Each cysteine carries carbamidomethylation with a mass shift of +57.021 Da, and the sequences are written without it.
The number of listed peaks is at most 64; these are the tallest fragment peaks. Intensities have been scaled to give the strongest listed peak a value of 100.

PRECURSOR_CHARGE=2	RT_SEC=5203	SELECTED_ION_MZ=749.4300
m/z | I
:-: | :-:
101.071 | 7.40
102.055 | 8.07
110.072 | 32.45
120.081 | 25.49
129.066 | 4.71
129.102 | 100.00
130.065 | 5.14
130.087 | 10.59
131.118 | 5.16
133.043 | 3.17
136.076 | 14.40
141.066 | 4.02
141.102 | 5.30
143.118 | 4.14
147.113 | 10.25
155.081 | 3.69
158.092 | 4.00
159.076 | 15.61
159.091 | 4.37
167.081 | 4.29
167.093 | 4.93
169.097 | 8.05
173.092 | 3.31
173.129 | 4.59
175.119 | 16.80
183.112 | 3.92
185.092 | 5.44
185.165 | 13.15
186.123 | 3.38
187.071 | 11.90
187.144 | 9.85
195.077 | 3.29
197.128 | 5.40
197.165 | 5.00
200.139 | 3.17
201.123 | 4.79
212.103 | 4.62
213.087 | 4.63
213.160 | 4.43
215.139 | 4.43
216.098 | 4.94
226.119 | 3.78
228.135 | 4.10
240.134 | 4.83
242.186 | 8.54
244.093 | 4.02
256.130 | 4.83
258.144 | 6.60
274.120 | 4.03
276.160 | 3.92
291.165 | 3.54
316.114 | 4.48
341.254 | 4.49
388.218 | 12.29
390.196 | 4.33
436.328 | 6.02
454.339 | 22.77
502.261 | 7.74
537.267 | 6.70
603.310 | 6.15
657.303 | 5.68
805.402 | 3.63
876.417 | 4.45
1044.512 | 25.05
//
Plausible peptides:
- VLKIPASWTNPSGK, 0.90
PTMs: none; Theoretical neutral mass: 1496.8351 Da; Mass error: +6.9 ppm; Share of listed intensity explained: 44%; Protein match: Tripeptidyl-peptidase 2 (TPP2, P29144); Neutral mass: 1496.845 Da; Stretches of unproven order: V1-L2, P5-A6, S7-W8, S12-G13
Annotated peaks: 129.102: y1-H2O; 1044.512: y10; 454.339: b4; 185.165: a2; 388.218: y4; 130.087: y1-NH3; 147.113: y1; 502.261: y5; 603.310: y6; 436.328: b4-H2O; 657.303: int PASWTN; 256.130: int PAS; 341.254: b3; 876.417: y8; 213.160: b2; 159.091: immonium W; 291.165: y3; 186.123: y2-H2O

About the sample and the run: Organism(s): Homo sapiens. Sample details: strain: HUVEC (primary human umbilical vein endothelial cells); material: endothelial cells; treatment: interleukin 1-beta; extract: cytoplasmic fraction; method: Q Exactive, data-dependent acquisition, label-free. Peptides were produced with trypsin as the protease. Acquired with HCD fragmentation.